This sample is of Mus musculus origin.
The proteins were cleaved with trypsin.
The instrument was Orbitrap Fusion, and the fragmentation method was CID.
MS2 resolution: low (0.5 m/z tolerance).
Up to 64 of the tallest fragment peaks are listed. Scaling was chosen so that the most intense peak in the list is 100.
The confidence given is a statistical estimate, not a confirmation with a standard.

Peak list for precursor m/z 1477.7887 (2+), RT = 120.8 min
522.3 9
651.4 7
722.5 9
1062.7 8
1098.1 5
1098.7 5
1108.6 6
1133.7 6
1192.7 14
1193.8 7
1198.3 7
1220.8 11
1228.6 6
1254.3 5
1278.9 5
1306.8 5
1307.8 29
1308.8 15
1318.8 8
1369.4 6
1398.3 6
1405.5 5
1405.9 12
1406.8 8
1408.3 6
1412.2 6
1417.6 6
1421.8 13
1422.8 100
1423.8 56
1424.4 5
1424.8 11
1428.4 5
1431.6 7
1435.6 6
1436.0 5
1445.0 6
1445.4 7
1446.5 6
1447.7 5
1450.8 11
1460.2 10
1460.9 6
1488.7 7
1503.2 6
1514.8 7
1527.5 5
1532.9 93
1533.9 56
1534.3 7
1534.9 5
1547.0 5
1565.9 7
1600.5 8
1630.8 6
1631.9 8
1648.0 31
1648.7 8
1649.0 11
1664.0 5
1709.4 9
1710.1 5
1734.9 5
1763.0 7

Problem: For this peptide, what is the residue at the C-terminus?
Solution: Lysine (K)

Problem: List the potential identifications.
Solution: NGFIQSLK(+304.21)DDPSQSANLLAEAK(+304.21) (99%)

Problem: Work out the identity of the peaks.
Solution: {"522.3": "y2", "651.4": "y3", "722.5": "y4", "1062.7": "y7", "1098.1": "y15^2", "1133.7": "y8", "1192.7": "b8", "1193.8": "b8 13C", "1198.3": "y17^2", "1220.8": "y9", "1307.8": "b9", "1308.8": "b9 13C", "1318.8": "y19^2", "1405.9": "b10-17", "1406.8": "b10-17 13C", "1422.8": "b10", "1423.8": "b10 13C", "1436.0": "y11", "1532.9": "y12", "1533.9": "y12 13C", "1630.8": "y13-17", "1631.9": "y13-17 13C", "1648.0": "y13", "1734.9": "b13", "1763.0": "y14"}

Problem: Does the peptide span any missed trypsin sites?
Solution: 1 in total, after K8.

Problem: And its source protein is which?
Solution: Immunoglobulin G-binding protein A (spa, P38507, Staphylococcus aureus), residues 181 to 202.

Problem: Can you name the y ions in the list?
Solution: y2, y3, y4, y7, y8, y9, y11, y12, y13, y14, y15, y17 and y19.

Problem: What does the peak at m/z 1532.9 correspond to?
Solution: The peak at m/z 1532.9 is the ion y12, which here means the last 12 residues (PSQSANLLAEAK), charge 1+.